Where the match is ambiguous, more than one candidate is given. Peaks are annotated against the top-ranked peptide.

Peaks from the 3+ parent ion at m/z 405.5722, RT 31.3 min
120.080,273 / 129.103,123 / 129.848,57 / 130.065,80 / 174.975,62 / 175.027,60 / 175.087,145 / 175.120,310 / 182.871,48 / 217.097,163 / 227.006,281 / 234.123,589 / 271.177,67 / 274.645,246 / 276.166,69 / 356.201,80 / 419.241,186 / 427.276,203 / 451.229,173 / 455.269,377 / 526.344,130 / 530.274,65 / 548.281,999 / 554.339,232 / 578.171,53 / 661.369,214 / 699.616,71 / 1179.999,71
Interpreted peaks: 175.120 = y1, 419.241 = y3, 548.281 = y4, 274.645 = y4^2+, 661.369 = y5, 356.201 = b4, 455.269 = b5, 554.339 = b6, 271.177 = y2-17, 530.274 = y4-18, 427.276 = a5, 526.344 = a6
Proposed sequence: RAAGVVLEMIR 99%
PTMs: none; Chemical formula: C52H95N17O14S; Mass error: -1.4 ppm; Explained intensity: 57%; Cleavages seen: 6 of 10; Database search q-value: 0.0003; From protein: RuvB-like 2 (RUVBL2, Q9Y230); Protein positions: 54-64; Protein's organism: Homo sapiens; Precursor neutral mass: 1213.695 Da; Residues whose order the peaks leave open: R1-G4, M9-I10

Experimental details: The material is from Homo sapiens. Sample conditions: treatment: bait: KAT6A-P300 fusion. The digesting enzyme was trypsin. Mass spectrometer: Orbitrap Exploris 480. Fragmentation method: HCD.